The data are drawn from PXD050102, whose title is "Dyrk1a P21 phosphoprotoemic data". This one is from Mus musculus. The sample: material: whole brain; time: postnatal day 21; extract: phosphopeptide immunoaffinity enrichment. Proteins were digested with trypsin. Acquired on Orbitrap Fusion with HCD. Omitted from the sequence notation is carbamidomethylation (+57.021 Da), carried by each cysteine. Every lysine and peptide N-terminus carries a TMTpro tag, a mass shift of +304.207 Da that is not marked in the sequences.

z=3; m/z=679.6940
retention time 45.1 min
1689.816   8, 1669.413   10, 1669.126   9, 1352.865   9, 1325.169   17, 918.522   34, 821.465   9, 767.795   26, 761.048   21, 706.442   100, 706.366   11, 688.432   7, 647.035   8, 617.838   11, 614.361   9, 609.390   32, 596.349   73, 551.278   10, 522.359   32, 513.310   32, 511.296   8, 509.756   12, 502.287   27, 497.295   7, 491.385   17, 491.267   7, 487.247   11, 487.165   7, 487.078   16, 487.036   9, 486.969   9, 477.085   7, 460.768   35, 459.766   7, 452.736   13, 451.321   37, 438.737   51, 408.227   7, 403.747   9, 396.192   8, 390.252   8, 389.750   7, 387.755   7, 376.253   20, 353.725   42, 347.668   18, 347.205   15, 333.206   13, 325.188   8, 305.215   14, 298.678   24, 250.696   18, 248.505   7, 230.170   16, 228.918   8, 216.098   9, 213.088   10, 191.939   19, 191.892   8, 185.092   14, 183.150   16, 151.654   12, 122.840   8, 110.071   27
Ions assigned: 110.071: immonium H; 185.092: int(PS); 213.088: int(PD); 216.098: int(NT); 298.678: b3-H3PO4++; 305.215: cleaved tag; 325.188: int(PLN); 347.205: b4-H3PO4++; 347.668: b3++; 353.725: y4++; 376.253: b1; 396.192: b4++; 403.747: b5-H3PO4++; 451.321: y1; 452.736: b5++; 459.766: y6++; 460.768: b6-H3PO4++; 509.756: b6++; 511.296: b7-H3PO4++; 513.310: b2; 522.359: y2; 551.278: b7-H2O++; 596.349: b3-H3PO4; 609.390: y3; 647.035: prec-H3PO4+++; 688.432: y4-H2O; 706.442: y4; 821.465: y5; 918.522: y6
Best hit: AHT[Phospho]PLNTPDPSAK - 99%
Mods: phosphorylation on T3
Theoretical neutral mass: 2036.0589 Da
Matched intensity: 60%
Backbone bonds with an ion: 12 of 12
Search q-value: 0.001
Protein's organism: Mus musculus
Order taken from the database: none